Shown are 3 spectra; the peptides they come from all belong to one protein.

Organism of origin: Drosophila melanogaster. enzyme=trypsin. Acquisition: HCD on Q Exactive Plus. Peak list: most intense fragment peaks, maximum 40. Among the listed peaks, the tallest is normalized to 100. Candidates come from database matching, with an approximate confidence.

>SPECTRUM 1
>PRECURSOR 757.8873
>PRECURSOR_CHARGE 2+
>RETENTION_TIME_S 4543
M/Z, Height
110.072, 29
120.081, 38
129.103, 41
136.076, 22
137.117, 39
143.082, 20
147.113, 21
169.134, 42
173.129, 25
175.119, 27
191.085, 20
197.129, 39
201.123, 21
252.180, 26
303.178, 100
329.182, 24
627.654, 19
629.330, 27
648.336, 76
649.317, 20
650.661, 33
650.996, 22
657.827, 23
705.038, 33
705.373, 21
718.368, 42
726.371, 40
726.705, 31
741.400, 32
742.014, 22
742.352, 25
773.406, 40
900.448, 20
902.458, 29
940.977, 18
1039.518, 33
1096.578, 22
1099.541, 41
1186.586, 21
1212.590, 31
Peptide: TVQFHELELDQR (prob. 99%)
Peak labels:
* 175.119 = y(1)
* 303.178 = y(2)
* 902.458 = y(7)
* 1039.518 = y(8)
* 1186.586 = y(9)
* 657.827 = y(10)++
* 201.123 = b(2)
* 329.182 = b(3)
* 742.352 = b(6)
* 1212.590 = b(10)
* 649.317 = y(10)-NH3++
* 173.129 = a(2)
* 110.072 = Imm-H
* 120.081 = Imm-F

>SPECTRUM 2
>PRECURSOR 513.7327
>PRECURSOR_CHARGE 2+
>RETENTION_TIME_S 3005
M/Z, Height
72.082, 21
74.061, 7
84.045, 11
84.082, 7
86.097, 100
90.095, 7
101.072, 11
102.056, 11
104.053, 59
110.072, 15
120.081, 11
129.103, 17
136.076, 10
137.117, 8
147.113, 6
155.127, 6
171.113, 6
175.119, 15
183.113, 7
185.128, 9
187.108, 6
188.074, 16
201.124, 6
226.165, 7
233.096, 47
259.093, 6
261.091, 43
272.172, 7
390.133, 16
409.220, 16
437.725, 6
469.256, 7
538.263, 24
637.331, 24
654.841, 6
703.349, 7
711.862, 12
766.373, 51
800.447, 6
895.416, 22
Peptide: MEEVESFR (prob. 99%)
Peak labels:
* 175.119 = y(1)
* 409.220 = y(3)
* 538.263 = y(4)
* 637.331 = y(5)
* 766.373 = y(6)
* 895.416 = y(7)
* 261.091 = b(2)
* 390.133 = b(3)
* 233.096 = a(2)
* 259.093 = EE internal
* 72.082 = Imm-V
* 84.045 = Imm-E-H2O
* 102.056 = Imm-E
* 104.053 = Imm-M
* 120.081 = Imm-F

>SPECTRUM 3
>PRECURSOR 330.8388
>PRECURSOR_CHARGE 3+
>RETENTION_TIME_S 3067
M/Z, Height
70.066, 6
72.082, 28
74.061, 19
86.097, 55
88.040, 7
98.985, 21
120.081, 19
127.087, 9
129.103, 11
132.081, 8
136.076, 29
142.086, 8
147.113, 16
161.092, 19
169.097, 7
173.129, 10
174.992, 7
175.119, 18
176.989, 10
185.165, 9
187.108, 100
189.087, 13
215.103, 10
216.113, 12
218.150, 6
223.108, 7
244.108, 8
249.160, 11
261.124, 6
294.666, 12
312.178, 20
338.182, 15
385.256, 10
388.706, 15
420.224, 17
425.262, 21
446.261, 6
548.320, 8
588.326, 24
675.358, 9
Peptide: DVTSYIHR (prob. 99%)
Peak labels:
* 175.119 = y(1)
* 312.178 = y(2)
* 425.262 = y(3)
* 588.326 = y(4)
* 294.666 = y(4)++
* 675.358 = y(5)
* 338.182 = y(5)++
* 388.706 = y(6)++
* 215.103 = b(2)
* 88.040 = a(1)
* 187.108 = a(2)
* 161.092 = TS-CO internal
* 189.087 = TS internal
* 72.082 = Imm-V
* 74.061 = Imm-T
* 86.097 = Imm-L/I
* 136.076 = Imm-Y

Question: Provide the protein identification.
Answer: Probable ATP-dependent RNA helicase DDX56 (Ddx56, Q9VRI0).

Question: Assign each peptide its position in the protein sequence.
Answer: TVQFHELELDQR (8-19), DVTSYIHR (363-370), MEEVESFR (422-429).

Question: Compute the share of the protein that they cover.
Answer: They account for 28 of the protein's 560 residues (5%).